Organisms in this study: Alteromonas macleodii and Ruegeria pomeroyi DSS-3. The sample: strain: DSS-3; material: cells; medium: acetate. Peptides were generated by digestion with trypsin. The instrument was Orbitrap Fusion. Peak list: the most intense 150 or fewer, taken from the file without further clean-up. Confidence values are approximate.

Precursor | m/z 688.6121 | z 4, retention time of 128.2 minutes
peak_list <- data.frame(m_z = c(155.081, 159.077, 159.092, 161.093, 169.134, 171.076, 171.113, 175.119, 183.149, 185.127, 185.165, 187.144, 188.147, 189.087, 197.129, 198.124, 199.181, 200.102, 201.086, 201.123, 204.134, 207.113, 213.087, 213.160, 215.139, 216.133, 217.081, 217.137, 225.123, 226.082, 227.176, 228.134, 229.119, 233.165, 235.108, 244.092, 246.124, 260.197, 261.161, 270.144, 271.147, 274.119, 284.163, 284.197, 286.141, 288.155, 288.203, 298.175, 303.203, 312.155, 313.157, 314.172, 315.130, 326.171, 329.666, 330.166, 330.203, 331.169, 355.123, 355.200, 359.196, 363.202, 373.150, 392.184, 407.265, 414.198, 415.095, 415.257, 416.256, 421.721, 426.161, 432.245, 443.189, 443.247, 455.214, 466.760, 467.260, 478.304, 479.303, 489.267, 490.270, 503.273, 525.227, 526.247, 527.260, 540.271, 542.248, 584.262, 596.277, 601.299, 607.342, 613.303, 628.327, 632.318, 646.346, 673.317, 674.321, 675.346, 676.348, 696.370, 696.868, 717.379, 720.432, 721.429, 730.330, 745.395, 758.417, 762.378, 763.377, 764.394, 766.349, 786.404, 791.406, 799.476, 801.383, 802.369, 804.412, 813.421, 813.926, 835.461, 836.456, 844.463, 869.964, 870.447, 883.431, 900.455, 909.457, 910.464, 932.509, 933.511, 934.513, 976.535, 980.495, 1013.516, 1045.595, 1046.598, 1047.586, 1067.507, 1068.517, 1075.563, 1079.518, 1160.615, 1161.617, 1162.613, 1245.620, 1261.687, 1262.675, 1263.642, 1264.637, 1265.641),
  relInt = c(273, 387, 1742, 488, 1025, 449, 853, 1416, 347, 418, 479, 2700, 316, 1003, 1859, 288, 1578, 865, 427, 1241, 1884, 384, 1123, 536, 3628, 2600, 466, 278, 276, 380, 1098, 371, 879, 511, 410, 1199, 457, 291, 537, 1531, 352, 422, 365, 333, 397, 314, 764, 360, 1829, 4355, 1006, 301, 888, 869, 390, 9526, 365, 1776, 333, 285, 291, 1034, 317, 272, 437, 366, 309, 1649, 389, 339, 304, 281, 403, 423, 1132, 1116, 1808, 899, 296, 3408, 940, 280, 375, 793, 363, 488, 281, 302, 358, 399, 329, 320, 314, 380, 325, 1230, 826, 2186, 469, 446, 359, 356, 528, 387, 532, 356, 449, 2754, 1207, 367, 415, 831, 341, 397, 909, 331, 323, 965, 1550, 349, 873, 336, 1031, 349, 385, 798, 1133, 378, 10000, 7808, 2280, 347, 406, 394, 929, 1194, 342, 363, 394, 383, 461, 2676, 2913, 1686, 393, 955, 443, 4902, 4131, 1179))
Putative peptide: STVAQNEAVIIFSKPVSAFSWGEVGK
Chance of being right: 99%
Intensity explained: 33% | Source protein: Lipoprotein (SPO2973a, V5V0K9) | Position in protein: 71-96 | Organism: Ruegeria pomeroyi | Observed mass: 2750.419 Da
Fragment matches: y(12) 1263.64, y(12) iso1 1264.64, y(5) 489.27, y(7) 762.38, b(22)^2 1160.62, y(6) 675.35, y(2) 204.13, y(3) 303.20, imm(W) 159.09, y(15)^2 iso1 813.93, b(3)-18 270.14, y(7) iso1 763.38, y(12) iso2 1265.64, y(8) 909.46, internal FSK 363.20, y(16)^2 869.96, b(2) 189.09, y(15)^2 813.42, y(5) iso1 490.27, b(8) 801.38, internal NEA 315.13, b(9) 900.46, b(7) 730.33, a(2) 161.09, y(6) iso1 676.35, b(2)-18 171.08, y(13)^2 696.37, y(9) 980.50, internal AQNE 443.19, b(6) 601.30, internal GEV 286.14, y(10) iso1 1068.52, b(10) 1013.52, y(12)-18 1245.62, y(6)-17^2 329.67, b(9)-17 883.43, y(12)^2 632.32, y(8) iso1 910.46, internal NEAV 414.20, internal PVS 284.16, y(10) 1067.51, y(13)^2 iso1 696.87, b(3)-18 iso1 271.15, internal AVI 284.20, y(15)-18^2 804.41, internal WGE 373.15, b(3) 288.16, b(6)-17 584.26, b(4) 359.20, internal PVSA 355.20, y(4) 432.25